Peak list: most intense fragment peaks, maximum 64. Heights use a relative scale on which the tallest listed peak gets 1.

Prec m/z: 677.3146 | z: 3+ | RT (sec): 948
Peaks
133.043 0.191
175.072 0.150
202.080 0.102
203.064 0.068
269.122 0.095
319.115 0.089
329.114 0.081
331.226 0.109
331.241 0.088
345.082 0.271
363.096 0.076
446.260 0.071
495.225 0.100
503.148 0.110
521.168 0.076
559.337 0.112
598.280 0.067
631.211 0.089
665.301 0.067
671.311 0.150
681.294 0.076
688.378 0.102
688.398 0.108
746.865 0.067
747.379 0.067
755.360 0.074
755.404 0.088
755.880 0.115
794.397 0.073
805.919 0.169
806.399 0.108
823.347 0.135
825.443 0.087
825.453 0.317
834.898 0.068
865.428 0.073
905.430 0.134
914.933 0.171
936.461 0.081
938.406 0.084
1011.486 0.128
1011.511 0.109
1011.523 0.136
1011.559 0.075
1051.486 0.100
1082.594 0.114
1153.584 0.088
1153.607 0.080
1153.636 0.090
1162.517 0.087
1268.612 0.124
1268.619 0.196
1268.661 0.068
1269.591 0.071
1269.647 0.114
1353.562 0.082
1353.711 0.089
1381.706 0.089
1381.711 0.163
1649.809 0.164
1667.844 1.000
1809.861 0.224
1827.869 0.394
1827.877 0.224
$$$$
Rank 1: DSC(cam)GTQLDAAWHELDLAK
Confidence: 0.50
Runners-up: DSC(cam)GTQIDAAWHELDLAK (prob. 0.50)
Observed mass: 2028.922 Da
Assignments, assuming the first: [(133.043, "imm. C(cam)"), (175.072, "a2"), (203.064, "b2"), (331.241, "y3"), (345.082, "b3-H2O"), (363.096, "b3"), (446.260, "y4"), (503.148, "b5-H2O"), (521.168, "b5"), (559.337, "y5"), (631.211, "b6-H2O"), (671.311, "precursor-H2O(3+)"), (688.378, "y6"), (746.865, "y13-NH3(2+)"), (755.404, "y13(2+)"), (805.919, "y14(2+)"), (825.443, "y7"), (905.430, "y16-H2O(2+)"), (1011.523, "y8"), (1153.607, "y10"), (1268.619, "y11"), (1381.711, "y12"), (1649.809, "y15-H2O"), (1667.844, "y15"), (1809.861, "y16-H2O"), (1827.869, "y16")]

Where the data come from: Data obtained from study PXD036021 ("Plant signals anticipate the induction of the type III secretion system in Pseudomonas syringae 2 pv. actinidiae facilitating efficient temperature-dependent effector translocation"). Species of origin: Pseudomonas syringae. Secretome of Pseudomonas syringae pv. actinidiae biovar 3 was compared after 24 h in hrp-inducing minimal medium with or without kiwifruit or tomato leaf extract. The study asks how plant signals and temperature affect type III secretion and protein secretion. Culture supernatants concentrated (3 kDa), acetone precipitated, solubilized in urea/thiourea/CHAPS, trypsin digested; micro-LC C18, TripleTOF 5600+, DDA and DIA (SWATH) label-free. Sample conditions: material: culture supernatant (secretome); medium: hrp-inducing minimal medium (HIM). Protease: trypsin. MS/MS acquired on TripleTOF 5600.